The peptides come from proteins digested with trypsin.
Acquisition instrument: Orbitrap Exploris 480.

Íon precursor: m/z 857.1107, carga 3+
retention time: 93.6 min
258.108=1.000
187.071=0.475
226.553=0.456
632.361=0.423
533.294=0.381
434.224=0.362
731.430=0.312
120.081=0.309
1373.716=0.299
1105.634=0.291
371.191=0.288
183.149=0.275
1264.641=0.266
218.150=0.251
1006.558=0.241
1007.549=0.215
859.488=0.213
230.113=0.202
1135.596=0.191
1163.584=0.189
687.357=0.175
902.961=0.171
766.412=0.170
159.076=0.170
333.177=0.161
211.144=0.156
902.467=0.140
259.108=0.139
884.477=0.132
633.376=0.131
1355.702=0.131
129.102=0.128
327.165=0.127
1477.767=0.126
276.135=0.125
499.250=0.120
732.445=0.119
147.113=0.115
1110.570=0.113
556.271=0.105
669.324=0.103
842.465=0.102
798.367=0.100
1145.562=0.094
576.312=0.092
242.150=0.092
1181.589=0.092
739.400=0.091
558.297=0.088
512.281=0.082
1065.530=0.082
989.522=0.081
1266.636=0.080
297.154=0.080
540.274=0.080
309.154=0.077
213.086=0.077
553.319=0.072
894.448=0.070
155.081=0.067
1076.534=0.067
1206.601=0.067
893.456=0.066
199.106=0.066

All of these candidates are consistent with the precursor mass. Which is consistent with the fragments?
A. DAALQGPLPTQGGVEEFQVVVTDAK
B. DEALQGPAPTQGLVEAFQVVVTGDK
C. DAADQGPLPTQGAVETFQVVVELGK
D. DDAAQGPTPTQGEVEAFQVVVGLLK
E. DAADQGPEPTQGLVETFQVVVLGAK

The answer is A. Matched b and y ion counts: 19 for A, 1 for B, 4 for C, 2 for D and 5 for E.

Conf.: 99%
Matched peaks:
- 120.081: immonium F
- 129.102: y1-H2O
- 147.113: y1
- 155.081: internal GP
- 159.076: a2
- 183.149: internal PL-CO
- 187.071: b2
- 199.106: internal PT
- 211.144: internal PL
- 218.150: y2
- 230.113: a3
- 242.150: internal LQ
- 258.108: b3
- 276.135: internal FQ
- 309.154: internal PTQ-H2O
- 327.165: internal PTQ
- 333.177: y3
- 371.191: b4
- 434.224: y4
- 499.250: b5
- 533.294: y5
- 540.274: internal PTQGGV
- 556.271: b6
- 632.361: y6
- 731.430: y7
- 766.412: b8
- 842.465: y8-NH3
- 859.488: y8
- 893.456: y17-H2O++
- 902.467: y17++
- 902.961: y17++ iso1
- 989.522: y9-NH3
- 1006.558: y9
- 1135.596: y10
- 1206.601: b13
- 1264.641: y11